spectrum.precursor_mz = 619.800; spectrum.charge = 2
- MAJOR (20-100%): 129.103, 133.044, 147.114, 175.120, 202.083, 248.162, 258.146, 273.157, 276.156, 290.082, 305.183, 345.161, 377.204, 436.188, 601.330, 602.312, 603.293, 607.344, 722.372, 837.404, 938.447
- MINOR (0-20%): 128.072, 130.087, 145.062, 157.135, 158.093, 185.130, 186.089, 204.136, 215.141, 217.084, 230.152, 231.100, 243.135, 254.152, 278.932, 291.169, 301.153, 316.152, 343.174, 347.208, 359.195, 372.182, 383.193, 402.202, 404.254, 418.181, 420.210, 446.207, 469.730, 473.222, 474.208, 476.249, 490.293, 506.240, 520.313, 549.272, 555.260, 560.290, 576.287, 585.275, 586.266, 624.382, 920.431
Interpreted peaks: 129.103 y1-H2O, 130.087 y1-NH3, 145.062 b2, 147.114 y1, 202.083 b3, 258.146 internal GVT, 273.157 a4, 301.153 b4, 316.152 internal VTD, 402.202 b5, 469.730 y9^2, 520.313 y5, 576.287 y12^2, 607.344 y6, 722.372 y7, 837.404 y8, 920.431 y9-H2O, 938.447 y9
Peptide matches:
- SGGVTDDSGSTKK - 95%
PTMs: none; Elemental formula: C48H83N15O23; Theoretical neutral mass: 1237.5786 Da; Share of listed intensity explained: 36%; Bond coverage: 9 of 12; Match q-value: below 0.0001

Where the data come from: Sample origin: Arabidopsis thaliana. Sample details: strain: Col-0; genotype: wild type; material: seedlings (cotyledons); treatment: lincomycin; time: 6 days after sowing; extract: soluble protein fraction. For digestion, trypsin was used. Instrument for these spectra: Q Exactive.